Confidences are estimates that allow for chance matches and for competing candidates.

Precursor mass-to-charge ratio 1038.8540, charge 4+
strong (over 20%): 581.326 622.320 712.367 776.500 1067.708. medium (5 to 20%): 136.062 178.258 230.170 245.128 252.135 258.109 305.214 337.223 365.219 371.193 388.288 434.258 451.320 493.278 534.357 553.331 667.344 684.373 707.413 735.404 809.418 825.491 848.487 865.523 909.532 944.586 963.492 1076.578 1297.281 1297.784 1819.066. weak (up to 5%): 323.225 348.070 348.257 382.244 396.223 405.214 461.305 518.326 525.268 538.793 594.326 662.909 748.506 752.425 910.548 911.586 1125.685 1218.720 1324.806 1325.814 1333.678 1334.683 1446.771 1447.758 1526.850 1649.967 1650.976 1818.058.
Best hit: [TMTpro]-EFMPPGLQELIPFVK[TMTpro]PAPIDQEPSK[TMTpro]K[TMTpro] (99%)
Modifications: a TMTpro tag on the N-terminus, a TMTpro tag on K15, a TMTpro tag on K25 and a TMTpro tag on K26
Error: +0.4 ppm
Share of listed intensity explained: 74%
Bonds covered: 15 of 25
Protein match: Serine--tRNA ligase, cytoplasmic (Sars1, P26638)
Residues: 458-483
Protein's organism: Mus musculus
Neutral mass: 4151.387 Da
Assigned peaks:
245.13  PF internal
252.14  PPG internal
258.11  QE internal
305.21  intact tag
365.22  PPGL internal
371.19  LQE internal
396.22  PGLQ internal
434.26  b1
451.32  y1
493.28  PPGLQ internal
525.27  PGLQE internal
534.36  y4++
553.33  a2
581.33  b2
622.32  PPGLQE internal
662.91  y6++
684.37  a3
712.37  b3
776.50  PFVK[TMTpro] internal
809.42  b4
825.49  y9++
909.53  y11++
944.59  PFVK[TMTpro]PA internal
963.49  b6
1067.71  y4
1076.58  b7
1125.69  y12++
1297.28  y15++
1297.78  y15++ iso1
1324.81  y6
1325.81  y6 iso1
1333.68  b9
1334.68  b9 iso1
1446.77  b10
1649.97  y9
1650.98  y9 iso1
1818.06  y11
1819.07  y11 iso1

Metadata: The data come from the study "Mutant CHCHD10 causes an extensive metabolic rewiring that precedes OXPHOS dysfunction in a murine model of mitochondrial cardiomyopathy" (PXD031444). Species sampled: Mus musculus. The sample: material: heart. The peptides result from digestion with trypsin. Instrument: Orbitrap Fusion Lumos; fragmentation: HCD.